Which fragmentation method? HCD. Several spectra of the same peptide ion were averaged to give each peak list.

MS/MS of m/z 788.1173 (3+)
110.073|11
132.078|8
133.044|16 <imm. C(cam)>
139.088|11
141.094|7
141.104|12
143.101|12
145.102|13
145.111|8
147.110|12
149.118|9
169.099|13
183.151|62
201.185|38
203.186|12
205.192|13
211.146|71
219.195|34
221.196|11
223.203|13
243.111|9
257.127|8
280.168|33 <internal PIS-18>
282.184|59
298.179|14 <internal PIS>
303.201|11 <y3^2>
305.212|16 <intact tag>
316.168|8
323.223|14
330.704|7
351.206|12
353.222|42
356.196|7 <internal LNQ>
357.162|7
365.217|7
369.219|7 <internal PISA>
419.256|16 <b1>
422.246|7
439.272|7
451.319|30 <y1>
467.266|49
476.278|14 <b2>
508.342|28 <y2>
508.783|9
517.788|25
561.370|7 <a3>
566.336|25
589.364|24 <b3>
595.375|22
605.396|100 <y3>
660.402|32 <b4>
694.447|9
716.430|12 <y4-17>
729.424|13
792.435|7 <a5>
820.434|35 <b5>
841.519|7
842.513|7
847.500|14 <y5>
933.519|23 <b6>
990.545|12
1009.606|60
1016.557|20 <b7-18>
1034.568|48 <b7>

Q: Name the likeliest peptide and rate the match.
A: [iTRAQ8plex]-NGLAC[Carbamidomethyl]ITPISALNQPGK[iTRAQ8plex]
Probability correct: 99%

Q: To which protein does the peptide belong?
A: Succinate dehydrogenase iron-sulfur subunit (sdhB, P07014), residues 71 to 87.